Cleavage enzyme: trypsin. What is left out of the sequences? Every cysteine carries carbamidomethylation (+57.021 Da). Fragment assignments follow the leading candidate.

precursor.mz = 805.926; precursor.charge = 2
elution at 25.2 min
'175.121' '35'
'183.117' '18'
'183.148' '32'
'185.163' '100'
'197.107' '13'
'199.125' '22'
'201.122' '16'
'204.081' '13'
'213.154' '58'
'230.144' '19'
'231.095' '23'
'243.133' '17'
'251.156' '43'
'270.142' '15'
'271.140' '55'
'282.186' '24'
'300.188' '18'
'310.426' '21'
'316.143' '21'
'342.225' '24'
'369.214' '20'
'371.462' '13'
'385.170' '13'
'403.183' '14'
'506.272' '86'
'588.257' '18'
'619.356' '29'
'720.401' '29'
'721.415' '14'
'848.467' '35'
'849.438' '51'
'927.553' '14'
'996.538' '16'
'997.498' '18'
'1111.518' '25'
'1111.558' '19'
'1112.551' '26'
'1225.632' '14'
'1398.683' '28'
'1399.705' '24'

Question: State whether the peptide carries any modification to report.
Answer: Nope.

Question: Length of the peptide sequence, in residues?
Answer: The peptide is 14 residues long.

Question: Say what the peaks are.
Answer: 175.121 -> y1, 506.272 -> y4, 619.356 -> y5, 720.401 -> y6, 849.438 -> y7, 1111.558 -> y9, 1398.683 -> y12, 300.188 -> b3, 282.186 -> b3-H2O, 369.214 -> b4-H2O, 185.163 -> a2, 201.122 -> internal SL, 231.095 -> internal ET, 403.183 -> internal SSLD

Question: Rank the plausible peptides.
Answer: LVSSLDFETLPSFR
Probability: 99%

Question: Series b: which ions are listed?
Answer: b3.